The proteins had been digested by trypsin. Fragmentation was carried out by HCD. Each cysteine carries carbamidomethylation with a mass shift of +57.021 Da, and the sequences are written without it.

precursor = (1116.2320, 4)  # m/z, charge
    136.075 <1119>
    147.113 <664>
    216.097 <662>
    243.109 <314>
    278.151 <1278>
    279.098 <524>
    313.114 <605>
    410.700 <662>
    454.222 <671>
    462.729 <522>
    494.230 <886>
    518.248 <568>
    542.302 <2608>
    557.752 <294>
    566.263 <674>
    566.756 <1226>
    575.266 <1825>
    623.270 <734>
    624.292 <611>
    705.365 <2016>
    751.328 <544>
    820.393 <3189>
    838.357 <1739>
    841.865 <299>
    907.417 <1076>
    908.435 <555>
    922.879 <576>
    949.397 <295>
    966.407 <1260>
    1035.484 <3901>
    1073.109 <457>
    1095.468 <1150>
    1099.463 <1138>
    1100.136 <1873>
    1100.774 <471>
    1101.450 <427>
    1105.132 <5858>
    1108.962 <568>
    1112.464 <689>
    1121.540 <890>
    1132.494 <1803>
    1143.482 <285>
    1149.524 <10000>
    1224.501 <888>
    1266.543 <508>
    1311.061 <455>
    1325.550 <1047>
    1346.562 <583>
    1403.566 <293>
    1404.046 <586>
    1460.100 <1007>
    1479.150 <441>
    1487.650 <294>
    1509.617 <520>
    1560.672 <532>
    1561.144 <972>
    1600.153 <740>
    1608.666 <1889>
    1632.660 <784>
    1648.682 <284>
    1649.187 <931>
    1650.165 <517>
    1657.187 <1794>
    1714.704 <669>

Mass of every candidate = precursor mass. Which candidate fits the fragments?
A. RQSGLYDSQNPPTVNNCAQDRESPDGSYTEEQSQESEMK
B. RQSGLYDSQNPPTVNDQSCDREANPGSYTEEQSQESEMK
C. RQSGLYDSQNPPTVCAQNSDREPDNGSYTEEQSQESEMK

(A)

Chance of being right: 99%
Marked peaks:
mz,ion
136.08,Y immonium
147.11,y1
216.10,internal-QS
243.11,internal-QN
278.15,y2
279.10,internal-YD
410.70,b7^2+
454.22,b8^2+
494.23,y4
518.25,b9^2+
542.30,b5
566.26,b10-H2O^2+
566.76,b10-NH3^2+
575.27,b10^2+
623.27,y5
705.37,b6
751.33,y6
820.39,b7
838.36,y7
907.42,b8
922.88,y16^2+
949.40,y8-NH3
966.41,y8
1035.48,b9
1095.47,y9
1105.13,y29^3+
1108.96,y19^2+
1132.49,b10-NH3
1149.52,b10
1224.50,y10
1325.55,y11
1460.10,y25^2+
1479.15,b27-NH3^2+
1487.65,b27^2+
1509.62,y26^2+
1560.67,b28-NH3^2+
1600.15,y28-NH3^2+
1608.67,y28^2+
1632.66,y14
1648.68,y29-NH3^2+
1649.19,y29-NH3^2+ iso1
1657.19,y29^2+